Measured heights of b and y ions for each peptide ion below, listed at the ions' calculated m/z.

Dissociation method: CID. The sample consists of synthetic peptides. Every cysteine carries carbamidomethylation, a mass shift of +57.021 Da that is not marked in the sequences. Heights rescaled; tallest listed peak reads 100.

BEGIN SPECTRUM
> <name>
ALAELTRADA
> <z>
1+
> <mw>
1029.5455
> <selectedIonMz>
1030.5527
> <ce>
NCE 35
#m/z (Th), Abundance [%], Annotation
385.208, 2, b4
498.292, 2, b5
599.340, 1, b6
646.352, 12, y6
755.441, 12, b7
826.478, 5, b8
846.432, 2, y8
941.505, 100, b9
959.516, 30, y9
END SPECTRUM

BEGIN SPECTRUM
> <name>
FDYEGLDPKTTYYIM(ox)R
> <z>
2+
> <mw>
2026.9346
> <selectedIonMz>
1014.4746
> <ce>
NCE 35
#m/z (Th), Abundance [%], Annotation
426.166, 2, b3
435.238, 1, y3
555.209, 6, b4
594.808, 2, y9++
598.302, 2, y4
612.230, 2, b5
652.321, 1, y10++
725.314, 7, b6
737.374, 7, y12++
840.341, 47, b7
862.413, 3, y6
883.427, 22, y14++
940.940, 2, y15++
963.460, 4, y7
1166.536, 1, b10
1188.608, 100, y9
1303.635, 5, y10
1473.741, 2, y12
END SPECTRUM

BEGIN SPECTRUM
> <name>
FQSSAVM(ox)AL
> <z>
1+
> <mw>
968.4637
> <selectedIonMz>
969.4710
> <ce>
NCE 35
#m/z (Th), Abundance [%], Annotation
276.134, 2, b2
350.174, 14, y3
363.166, 5, b3
449.243, 24, y4
450.198, 2, b4
520.280, 8, y5
521.235, 9, b5
607.312, 18, y6
620.304, 41, b6
694.344, 50, y7
767.339, 52, b7
822.403, 2, y8
838.376, 100, b8
END SPECTRUM

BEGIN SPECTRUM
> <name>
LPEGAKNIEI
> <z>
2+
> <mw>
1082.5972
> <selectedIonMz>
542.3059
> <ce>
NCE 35
#m/z (Th), Abundance [%], Annotation
211.144, 4, b2
261.145, 2, y2
340.187, 5, b3
344.205, 2, y6++
355.695, 2, b7++
397.208, 3, b4
412.237, 3, b8++
468.245, 18, b5
476.759, 39, b9++
485.764, 100, y9++
596.340, 3, b6
616.366, 3, y5
687.404, 2, y6
710.383, 3, b7
744.425, 13, y7
823.467, 20, b8
873.468, 13, y8
952.510, 19, b9
970.520, 5, y9
END SPECTRUM

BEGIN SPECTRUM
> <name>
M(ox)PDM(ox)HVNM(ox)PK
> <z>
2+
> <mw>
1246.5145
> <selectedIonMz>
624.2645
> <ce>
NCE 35
#m/z (Th), Abundance [%], Annotation
244.166, 38, y2
245.095, 12, b2
360.122, 25, b3
371.189, 12, y6++
444.707, 25, y7++
502.685, 100, b8++
505.244, 50, y4
550.747, 75, y9++
604.312, 88, y5
741.371, 25, y6
888.407, 62, y7
1003.434, 38, y8
1004.363, 25, b8
END SPECTRUM

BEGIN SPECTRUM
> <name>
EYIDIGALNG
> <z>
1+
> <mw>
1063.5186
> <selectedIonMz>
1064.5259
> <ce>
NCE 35
#m/z (Th), Abundance [%], Annotation
406.197, 2, b3
431.225, 5, y5
521.224, 8, b4
544.309, 10, y6
634.308, 17, b5
659.336, 11, y7
691.330, 7, b6
762.367, 60, b7
772.420, 6, y8
875.451, 100, b8
989.494, 47, b9
END SPECTRUM

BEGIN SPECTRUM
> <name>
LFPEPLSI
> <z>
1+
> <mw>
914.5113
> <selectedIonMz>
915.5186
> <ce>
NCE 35
#m/z (Th), Abundance [%], Annotation
429.271, 40, y4
558.313, 2, y5
655.366, 100, y6
697.392, 9, b6
784.424, 10, b7
802.435, 3, y7
END SPECTRUM